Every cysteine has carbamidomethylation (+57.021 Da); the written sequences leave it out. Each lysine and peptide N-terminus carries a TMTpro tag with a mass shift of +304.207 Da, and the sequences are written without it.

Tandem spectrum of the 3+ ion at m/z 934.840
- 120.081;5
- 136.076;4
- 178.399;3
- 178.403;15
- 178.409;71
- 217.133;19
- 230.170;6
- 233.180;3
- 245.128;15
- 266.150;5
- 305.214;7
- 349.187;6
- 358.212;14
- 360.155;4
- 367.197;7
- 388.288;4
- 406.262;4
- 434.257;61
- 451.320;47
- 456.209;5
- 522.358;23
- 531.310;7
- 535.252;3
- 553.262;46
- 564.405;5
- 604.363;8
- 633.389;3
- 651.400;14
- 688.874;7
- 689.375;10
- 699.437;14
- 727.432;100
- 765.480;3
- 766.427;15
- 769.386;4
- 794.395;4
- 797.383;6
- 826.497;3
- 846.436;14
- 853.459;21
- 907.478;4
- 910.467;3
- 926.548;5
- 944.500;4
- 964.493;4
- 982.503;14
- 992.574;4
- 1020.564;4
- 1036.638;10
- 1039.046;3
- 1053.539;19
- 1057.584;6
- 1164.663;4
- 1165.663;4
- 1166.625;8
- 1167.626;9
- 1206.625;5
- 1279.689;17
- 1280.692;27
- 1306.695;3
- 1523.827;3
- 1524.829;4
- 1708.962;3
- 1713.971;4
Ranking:
#1 EPPVPPATADPFLLAESDEAK (confident, 99%)
PTMs: only the fixed ones | Calculated mass: 2801.4984 Da | Cleavages seen: 14 of 20 | Species: Homo sapiens | Observed mass: 2801.498 Da | Residues whose order the peaks leave open: P3-V4, P5-A7, T8-A9, P11-L13
Peak labels: 451.320 y1 | 522.358 y2 | 651.400 y3 | 766.427 y4 | 853.459 y5 | 982.503 y6 | 1053.539 y7 | 1166.625 y8 | 434.257 b1 | 531.310 b2 | 727.432 b4 | 992.574 b7 | 1164.663 b9 | 1279.689 b10 | 633.389 y3-H2O | 964.493 y6-H2O | 406.262 a1 | 699.437 a4 | 217.133 int(PF-CO) | 245.128 int(PF) | 266.150 int(PPA) | 358.212 int(PFL) | 360.155 int(DPF) | 367.197 int(PPAT) | 456.209 int(PATAD) | 553.262 int(PPATAD) | 120.081 F immonium | 305.214 intact tag | 1165.663 b9 13C | 1167.626 y8 13C

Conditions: The sample was taken from Homo sapiens. enzyme=trypsin. The instrument in this experiment was Orbitrap Fusion Lumos; ions were fragmented by HCD.